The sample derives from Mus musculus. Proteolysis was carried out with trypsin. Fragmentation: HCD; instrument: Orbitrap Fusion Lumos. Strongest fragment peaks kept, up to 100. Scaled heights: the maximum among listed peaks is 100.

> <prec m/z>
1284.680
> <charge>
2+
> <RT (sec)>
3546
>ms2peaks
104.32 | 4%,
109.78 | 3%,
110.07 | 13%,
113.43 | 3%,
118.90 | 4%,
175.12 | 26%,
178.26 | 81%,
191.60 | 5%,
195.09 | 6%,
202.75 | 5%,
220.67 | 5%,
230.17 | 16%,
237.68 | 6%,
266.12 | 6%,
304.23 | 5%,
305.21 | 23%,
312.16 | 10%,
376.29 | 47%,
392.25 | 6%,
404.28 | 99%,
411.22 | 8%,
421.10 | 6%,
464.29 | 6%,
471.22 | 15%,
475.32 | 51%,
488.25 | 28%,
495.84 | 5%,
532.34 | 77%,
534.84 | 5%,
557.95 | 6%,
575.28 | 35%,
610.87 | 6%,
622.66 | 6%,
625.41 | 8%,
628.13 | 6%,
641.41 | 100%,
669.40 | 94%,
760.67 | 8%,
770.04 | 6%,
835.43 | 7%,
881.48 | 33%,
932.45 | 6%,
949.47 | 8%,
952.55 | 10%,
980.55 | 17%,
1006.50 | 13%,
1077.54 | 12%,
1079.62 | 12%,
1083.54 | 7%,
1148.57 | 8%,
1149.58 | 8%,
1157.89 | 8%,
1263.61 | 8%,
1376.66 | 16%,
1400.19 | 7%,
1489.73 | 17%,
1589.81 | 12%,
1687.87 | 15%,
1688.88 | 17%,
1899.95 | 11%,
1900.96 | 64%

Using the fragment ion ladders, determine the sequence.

For the precursor at m/z 1284.680 in charge state 2+, the neutral mass is 2567.345 Da.

From the C-terminus, the y series, with water plus one proton (19.018) as its origin:
y1 175.12: +156.10 = R
y 488.25: +313.13 = residues left unassigned
y 575.28: +87.03 = S
y 835.43: +260.15 = maybe F + L/I; order not shown
y 949.47: +114.04 = N
y 1006.50: +57.03 = G
y 1077.54: +71.04 = A
y 1148.57: +71.03 = A
y 1376.66: +228.09 = maybe M + P, or N + N; order not shown
y 1489.73: +113.07 = L/I
y 1687.87: +198.14 = possibly V + V
y 1899.95: +212.08 = maybe D + P; order not shown
From the last y ion to the whole peptide (MH+): 668.40 = residues left unassigned

b ladder, starting at 1.007 for a proton, read from the N-terminus:
b1 404.28: +403.27 = V with the terminal +304.21
b2 475.32: +71.04 = A
b3 532.34: +57.02 = G
b4 669.40: +137.06 = H
b6 881.48: +212.08 = maybe D + P; order not shown
b7 980.55: +99.07 = V
b8 1079.62: +99.07 = V

These singly charged ions give only part of the sequence: (tmtpro)-VAGH<gap 212.08>VVL<gap 228.09>AAGN<gap 260.15>S<gap 313.13>R. L stands for leucine or isoleucine, which have the same mass.

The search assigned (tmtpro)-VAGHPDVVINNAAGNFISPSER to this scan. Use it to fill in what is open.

- PD: calculated 212.080, observed 212.08
- NN: calculated 228.086, observed 228.09
- FI: calculated 260.152, observed 260.15
- PSE: calculated 313.127, observed 313.13
Total: 2567.342 Da calculated, 2567.345 Da from the precursor.

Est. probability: 99%
Fragment matches: 110.07 (immonium H), 175.12 (y1+), 195.09 (GH internal), 266.12 (AGH internal), 305.21 (whole tag), 312.16 (PDV internal), 376.29 (a1+), 404.28 (b1+), 471.22 (y4-NH3+), 475.32 (b2+), 488.25 (y4+), 532.34 (b3+), 575.28 (y5+), 641.41 (a4+), 669.40 (b4+), 835.43 (y7+), 881.48 (b6+), 932.45 (y8-NH3+), 949.47 (y8+), 952.55 (a7+), 980.55 (b7+), 1006.50 (y9+), 1077.54 (y10+), 1079.62 (b8+), 1148.57 (y11+), 1149.58 (y11+ isotope), 1376.66 (y13+), 1489.73 (y14+), 1687.87 (y16+), 1688.88 (y16+ isotope), 1899.95 (y18+)